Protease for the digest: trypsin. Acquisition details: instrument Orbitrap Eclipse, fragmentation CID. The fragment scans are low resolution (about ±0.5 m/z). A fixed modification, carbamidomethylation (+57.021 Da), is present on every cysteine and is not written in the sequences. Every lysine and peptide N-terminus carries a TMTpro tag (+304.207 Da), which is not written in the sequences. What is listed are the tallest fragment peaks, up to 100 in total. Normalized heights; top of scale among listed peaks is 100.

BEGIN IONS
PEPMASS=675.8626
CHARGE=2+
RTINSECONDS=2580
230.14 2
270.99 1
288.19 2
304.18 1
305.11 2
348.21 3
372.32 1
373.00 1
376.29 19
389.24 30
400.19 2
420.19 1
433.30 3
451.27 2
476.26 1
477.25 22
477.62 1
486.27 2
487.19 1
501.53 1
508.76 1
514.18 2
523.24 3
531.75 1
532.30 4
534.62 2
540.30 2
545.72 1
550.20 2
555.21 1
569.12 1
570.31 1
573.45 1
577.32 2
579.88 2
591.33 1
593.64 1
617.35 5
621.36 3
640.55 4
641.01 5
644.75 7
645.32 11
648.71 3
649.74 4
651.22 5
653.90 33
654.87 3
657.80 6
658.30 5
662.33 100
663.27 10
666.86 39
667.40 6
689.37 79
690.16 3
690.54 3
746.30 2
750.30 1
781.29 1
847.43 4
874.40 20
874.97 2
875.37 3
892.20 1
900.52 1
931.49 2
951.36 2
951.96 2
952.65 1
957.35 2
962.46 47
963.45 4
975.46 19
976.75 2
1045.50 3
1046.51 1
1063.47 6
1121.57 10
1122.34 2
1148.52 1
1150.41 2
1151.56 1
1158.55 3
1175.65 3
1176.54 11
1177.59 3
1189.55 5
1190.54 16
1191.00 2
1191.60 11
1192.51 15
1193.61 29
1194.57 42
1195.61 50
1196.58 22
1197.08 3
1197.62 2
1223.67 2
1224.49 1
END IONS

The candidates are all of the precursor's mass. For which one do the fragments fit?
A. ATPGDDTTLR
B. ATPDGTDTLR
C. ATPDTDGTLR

B
Tally of matched b and y ions: 10 for A, 13 for B and 11 for C.

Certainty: high, 99%
Assignments: 348.21 [a1] | 376.29 [b1] | 389.24 [y3] | 477.25 [b2] | 486.27 [y4-H2O] | 645.32 [y6-NH3] | 662.33 [y6] | 663.27 [y6 M+1] | 666.86 [prec-H2O(2+)] | 689.37 [b4] | 847.43 [b6] | 874.40 [y8] | 962.46 [b7] | 963.45 [b7 M+1] | 975.46 [y9] | 1045.50 [b8-H2O] | 1046.51 [b8-H2O M+1] | 1063.47 [b8] | 1158.55 [b9-H2O] | 1176.54 [b9] | 1177.59 [b9 M+1]